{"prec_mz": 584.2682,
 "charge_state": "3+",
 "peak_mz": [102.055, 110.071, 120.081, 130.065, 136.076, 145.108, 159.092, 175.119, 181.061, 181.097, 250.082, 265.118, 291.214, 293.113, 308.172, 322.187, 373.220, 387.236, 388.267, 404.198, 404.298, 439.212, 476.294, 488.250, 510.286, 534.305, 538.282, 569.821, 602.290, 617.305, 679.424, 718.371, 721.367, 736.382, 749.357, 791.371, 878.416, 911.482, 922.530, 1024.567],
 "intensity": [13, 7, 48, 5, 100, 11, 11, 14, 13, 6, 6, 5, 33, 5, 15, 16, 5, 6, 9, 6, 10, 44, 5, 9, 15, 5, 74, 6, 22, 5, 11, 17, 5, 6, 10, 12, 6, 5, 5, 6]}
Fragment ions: {"y1 +R": 175.119, "y2 +F": 322.187, "b2 +(+144.10)-DL": 373.220, "b3 +D": 488.250, "b4 +N": 602.290, "b5 +F": 749.357, "y5-CH4SO": 617.305, "y7-CH4SO": 791.371, "b6-H2O": 878.416, "a5": 721.367, "imm. F": 120.081, "tag ion": 145.108}
Interpretation: (+144.10)-DLDNFFSSPM(+15.99)DFR
Confidence in the match: high
PTMs: an iTRAQ 4-plex tag on the N-terminus and oxidation on M10; Error: +2.1 ppm; Share of listed intensity explained: 27%; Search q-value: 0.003; Protein match: Dickkopf-like protein 1 (Dkkl1, Q9QZL9); Observed mass: 1749.783 Da

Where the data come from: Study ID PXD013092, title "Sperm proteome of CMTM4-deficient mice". The analysed material came from Mus musculus. The digest was prepared with trypsin. Measured on Q Exactive.